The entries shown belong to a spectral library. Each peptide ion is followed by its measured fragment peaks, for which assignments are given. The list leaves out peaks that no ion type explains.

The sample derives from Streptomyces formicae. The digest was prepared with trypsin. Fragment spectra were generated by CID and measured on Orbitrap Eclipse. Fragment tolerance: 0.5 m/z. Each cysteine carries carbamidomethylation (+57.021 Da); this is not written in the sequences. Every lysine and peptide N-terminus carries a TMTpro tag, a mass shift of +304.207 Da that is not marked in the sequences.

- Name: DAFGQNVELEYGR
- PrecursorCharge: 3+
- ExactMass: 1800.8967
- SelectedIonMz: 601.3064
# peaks
232.12 <60> y2
395.15 <238> y3
469.24 <388> b6^2
490.15 <64> y8^2
491.28 <58> b2
518.78 <999> b7^2
524.20 <226> y4
525.20 <39> y4 iso1
582.75 <54> y10^2
637.29 <249> y5
639.77 <201> b9^2
695.41 <66> b4
704.27 <148> b10^2
766.37 <624> y6
767.35 <224> y6 iso1
785.89 <52> b11^2
814.38 <34> b12^2
823.48 <117> b5
865.43 <100> y7
937.47 <71> b6
979.39 <45> y8
1036.58 <73> b7
Confidence in the match: 0.99